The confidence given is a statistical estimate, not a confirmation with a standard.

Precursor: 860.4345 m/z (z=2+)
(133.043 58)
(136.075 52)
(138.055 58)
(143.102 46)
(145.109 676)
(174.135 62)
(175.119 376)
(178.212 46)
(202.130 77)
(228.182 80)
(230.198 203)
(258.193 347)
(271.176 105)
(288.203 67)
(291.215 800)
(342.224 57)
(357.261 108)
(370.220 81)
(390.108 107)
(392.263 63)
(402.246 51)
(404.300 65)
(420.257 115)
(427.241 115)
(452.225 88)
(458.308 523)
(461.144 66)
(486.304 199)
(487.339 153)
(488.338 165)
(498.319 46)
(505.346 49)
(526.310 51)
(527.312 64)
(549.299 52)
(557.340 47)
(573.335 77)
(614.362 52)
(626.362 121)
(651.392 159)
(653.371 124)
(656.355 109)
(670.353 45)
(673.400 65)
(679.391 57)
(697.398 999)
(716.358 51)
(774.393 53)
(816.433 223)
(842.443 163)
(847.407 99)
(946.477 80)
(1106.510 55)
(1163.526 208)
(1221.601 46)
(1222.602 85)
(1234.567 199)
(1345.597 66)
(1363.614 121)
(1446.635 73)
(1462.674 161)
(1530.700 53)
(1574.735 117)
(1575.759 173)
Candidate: (itraq4)-IVEAGC(cam)VC(cam)NDAVIR
Match probability: 0.99
PTMs: an iTRAQ 4-plex tag on the N-terminus, carbamidomethylation on C6 and carbamidomethylation on C8 | Mass error: -1.2 ppm | Backbone bonds with an ion: 11 of 13 | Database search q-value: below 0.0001 | Protein match: Calcium-transporting ATPase type 2C member 1 (Atp2c1, Q80XR2) | Neutral mass: 1718.854 Da | Residues whose order the peaks leave open: C8-N9, A11-V12
Labelled peaks:
145.109 intact tag
458.308 y4
175.119 y1
258.193 b1
1163.526 y10
230.198 a1
486.304 b3
1234.567 y11
1462.674 y13
1363.614 y12
357.261 b2
390.108 internal C(cam)ND
271.176 y2-NH3
847.407 y7
946.477 y8
573.335 y5
288.203 y2
461.144 internal C(cam)NDA
1345.597 y12-H2O
133.043 imm. C(cam)
1106.510 y9
774.393 b6
614.362 b5
557.340 b4
670.353 y6-NH3

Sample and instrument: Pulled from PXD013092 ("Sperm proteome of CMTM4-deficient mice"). In terms of species, the sample is from Mus musculus. The sample was digested using trypsin. The peptides were measured on Q Exactive.